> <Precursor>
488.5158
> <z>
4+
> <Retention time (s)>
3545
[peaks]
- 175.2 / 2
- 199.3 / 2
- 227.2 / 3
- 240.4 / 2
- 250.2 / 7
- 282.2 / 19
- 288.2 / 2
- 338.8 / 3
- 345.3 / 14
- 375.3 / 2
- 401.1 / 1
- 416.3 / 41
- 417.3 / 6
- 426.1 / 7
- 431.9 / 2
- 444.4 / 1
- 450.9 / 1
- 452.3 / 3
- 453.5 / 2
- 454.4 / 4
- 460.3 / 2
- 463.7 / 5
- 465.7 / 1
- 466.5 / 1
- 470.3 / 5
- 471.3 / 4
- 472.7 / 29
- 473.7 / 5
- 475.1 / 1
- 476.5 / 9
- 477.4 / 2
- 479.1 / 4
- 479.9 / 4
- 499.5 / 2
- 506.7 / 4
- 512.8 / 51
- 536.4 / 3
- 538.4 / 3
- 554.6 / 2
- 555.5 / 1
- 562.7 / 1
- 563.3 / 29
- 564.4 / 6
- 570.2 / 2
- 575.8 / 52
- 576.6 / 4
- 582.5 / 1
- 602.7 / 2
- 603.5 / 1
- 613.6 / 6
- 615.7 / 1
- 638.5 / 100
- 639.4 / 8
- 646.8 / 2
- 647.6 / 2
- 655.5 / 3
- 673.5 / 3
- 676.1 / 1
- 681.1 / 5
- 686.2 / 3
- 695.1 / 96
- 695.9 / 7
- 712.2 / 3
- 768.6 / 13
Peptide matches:
1. LIIHEPTRDEAIM(ox)AGIR: 99%
Modified residues: oxidation on M13
Monoisotopic mass: 1950.0357 Da
Observed mass: 1950.034 Da
Residues whose order the peaks leave open: I3-E5, P6-A11, G15-I16
Peak identities:
ion	m/z
y1	175.2
a2	199.3
b2	227.2
y5^2	282.2
y3	345.3
y4	416.3
y4 iso1	417.3
b13^3	512.8
y5	563.3
y5 iso1	564.4
y15^3	575.8
b11^2	638.5
y12^2	673.5
b12^2	695.1
b13^2	768.6

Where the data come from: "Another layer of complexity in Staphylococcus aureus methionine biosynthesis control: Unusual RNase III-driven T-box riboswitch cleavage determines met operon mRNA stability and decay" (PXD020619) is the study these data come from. The sample derives from Staphylococcus aureus subsp. aureus str. Newman. The study examines how a T-box riboswitch and RNase III/RNase J-mediated RNA decay control the methionine biosynthesis operon metICFE-mdh in Staphylococcus aureus. For proteomics, bacteria grown in chemically defined medium without methionine were given methionine and sampled over time, both for label-free protein quantification and for protein half-life determination by a SILAC-style heavy/light arginine and lysine medium switch. The sample: strain: Newman; material: cells; medium: chemically defined medium without methionine; treatment: methionine addition after methionine deprivation; dose: 10 mM methionine; time: 60 min after methionine addition; method: Orbitrap Elite, label-free. The protein sample was treated with trypsin for digestion. Fragmentation method: CID. Fragment tolerance: 0.5 m/z.